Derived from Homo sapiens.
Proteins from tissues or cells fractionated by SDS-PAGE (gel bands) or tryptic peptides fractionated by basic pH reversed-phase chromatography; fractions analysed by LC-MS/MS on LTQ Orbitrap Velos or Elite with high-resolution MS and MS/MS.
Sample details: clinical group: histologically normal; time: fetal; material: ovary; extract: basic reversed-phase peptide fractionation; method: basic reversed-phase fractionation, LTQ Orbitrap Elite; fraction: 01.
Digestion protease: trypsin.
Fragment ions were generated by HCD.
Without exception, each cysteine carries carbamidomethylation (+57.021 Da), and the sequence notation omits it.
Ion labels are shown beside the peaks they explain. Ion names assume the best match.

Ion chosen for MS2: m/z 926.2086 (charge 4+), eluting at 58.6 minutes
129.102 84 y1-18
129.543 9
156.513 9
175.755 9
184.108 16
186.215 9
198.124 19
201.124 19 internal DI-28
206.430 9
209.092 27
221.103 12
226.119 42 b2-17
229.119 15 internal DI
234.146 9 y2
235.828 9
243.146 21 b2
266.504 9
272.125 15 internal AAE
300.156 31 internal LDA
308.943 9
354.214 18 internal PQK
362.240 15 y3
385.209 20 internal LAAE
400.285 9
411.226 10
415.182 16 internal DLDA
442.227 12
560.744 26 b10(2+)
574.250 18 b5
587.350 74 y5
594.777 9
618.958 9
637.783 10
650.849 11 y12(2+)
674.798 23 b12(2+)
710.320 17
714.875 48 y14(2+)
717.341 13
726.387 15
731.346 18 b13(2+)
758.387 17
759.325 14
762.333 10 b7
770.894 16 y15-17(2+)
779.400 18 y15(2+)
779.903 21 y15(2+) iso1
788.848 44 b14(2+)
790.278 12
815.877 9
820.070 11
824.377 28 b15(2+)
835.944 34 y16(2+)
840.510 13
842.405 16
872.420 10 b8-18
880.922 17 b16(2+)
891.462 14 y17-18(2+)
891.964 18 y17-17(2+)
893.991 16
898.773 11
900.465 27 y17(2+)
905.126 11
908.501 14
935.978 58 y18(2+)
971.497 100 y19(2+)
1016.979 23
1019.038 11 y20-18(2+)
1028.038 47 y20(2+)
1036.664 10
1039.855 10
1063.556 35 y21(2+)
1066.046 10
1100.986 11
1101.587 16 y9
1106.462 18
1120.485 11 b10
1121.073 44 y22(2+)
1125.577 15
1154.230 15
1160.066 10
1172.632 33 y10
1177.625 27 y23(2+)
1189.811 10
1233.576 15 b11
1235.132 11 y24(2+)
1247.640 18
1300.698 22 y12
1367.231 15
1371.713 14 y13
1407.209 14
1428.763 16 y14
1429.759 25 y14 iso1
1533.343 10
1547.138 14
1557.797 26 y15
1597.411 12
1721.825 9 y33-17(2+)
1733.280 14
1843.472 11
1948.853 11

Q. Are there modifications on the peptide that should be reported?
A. Modifications to report: none.

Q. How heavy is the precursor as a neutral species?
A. The expression (m/z − 1.00728) × 4 evaluates to 3700.805 Da.

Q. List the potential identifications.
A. NKSEDSTKDDIDLDALAAEIEGAGAAKEQEPQKSK - 0.99

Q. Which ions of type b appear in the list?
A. b2, b5, b7, b10, b11, b12, b13, b14, b15 and b16.

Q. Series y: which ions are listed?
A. y2, y3, y5, y9, y10, y12, y13, y14, y15, y16, y17, y18, y19, y20, y21, y22, y23 and y24.

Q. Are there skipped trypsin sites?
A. The missed-cleavage count is 4, with no cut after K2, K8, K27 and K33.